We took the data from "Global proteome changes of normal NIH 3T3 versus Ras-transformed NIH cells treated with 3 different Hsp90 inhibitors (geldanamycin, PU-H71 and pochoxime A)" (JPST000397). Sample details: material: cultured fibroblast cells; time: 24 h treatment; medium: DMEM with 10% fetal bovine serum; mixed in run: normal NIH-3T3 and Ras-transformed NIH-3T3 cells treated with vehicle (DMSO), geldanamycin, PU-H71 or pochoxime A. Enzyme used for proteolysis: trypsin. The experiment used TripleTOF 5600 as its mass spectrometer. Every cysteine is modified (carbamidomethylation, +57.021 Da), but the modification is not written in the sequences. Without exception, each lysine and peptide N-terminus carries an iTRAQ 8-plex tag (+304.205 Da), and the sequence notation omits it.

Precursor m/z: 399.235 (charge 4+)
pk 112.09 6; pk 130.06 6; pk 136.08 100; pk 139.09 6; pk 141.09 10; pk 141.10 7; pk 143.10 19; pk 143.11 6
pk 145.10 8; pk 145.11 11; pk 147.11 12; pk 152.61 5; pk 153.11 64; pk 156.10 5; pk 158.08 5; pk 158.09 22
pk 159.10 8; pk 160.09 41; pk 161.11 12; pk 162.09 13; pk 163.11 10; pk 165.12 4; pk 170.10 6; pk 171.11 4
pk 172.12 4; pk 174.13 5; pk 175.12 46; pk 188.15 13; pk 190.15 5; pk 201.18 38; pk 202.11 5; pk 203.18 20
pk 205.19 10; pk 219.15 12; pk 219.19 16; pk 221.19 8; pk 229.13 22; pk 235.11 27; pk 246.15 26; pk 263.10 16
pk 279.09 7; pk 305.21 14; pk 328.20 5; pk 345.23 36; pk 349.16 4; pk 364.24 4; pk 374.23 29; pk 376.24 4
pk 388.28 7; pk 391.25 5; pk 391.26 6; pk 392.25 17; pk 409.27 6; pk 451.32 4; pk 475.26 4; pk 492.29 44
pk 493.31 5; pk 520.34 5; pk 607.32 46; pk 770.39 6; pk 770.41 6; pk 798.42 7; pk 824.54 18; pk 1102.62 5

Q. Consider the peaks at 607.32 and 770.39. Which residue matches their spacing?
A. Gap of 163.07 observed, consistent with residue mass 163.06 for tyrosine (Y).

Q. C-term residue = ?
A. R, arginine.

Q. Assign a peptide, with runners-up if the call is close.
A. SKYDFVAR (confidence 0.99)

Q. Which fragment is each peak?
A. 136.08 = imm Y, 607.32 = y5, 175.12 = y1, 492.29 = y4, 345.23 = y3, 246.15 = y2, 158.09 = y1-NH3, 229.13 = y2-NH3, 824.54 = b2, 392.25 = b1, 263.10 = internal DF, 305.21 = cleaved tag, 279.09 = internal YD, 112.09 = imm R-NH3, 770.39 = y6, 1102.62 = b4, 328.20 = y3-NH3, 171.11 = internal VA, 475.26 = y4-NH3